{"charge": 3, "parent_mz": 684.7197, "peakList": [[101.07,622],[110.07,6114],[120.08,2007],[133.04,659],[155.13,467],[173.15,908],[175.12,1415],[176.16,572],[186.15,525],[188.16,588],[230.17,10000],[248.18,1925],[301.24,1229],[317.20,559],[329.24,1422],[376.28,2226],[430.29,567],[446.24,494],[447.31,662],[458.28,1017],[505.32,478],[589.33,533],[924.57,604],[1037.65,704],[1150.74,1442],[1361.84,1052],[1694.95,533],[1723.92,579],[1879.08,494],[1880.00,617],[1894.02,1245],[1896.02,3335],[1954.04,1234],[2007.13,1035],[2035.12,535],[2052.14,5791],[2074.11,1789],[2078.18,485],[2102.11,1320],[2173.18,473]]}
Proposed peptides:
- (+229.16)-VEMMNEK(+229.16)NLEK(+229.16), 90%
Formula: C80[13C]12H157N18[15N]3O26S2
Theoretical neutral mass: 2051.1364 Da
Precursor error: +0.4 ppm
Intensity explained: 41%
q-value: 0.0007
Protein's organism: Homo sapiens
Precursor neutral mass: 2051.137 Da
Stretches of unproven order: M4-L9
Peak annotations: 230.17: cleaved tag | 2052.14: precursor+ | 376.28: y1+ | 329.24: b1+ | 301.24: a1+ | 458.28: b2+ | 1723.92: y10+ | 430.29: a2+ | 589.33: b3+ | 505.32: y2+

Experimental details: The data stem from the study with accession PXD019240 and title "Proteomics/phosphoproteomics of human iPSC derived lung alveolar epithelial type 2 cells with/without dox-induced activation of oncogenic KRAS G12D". Taxonomy: Homo sapiens. Proteins were subjected to digestion with trypsin. Instrument used: Q Exactive HF-X. Charge deconvolution was applied to those fragments whose charge was readable.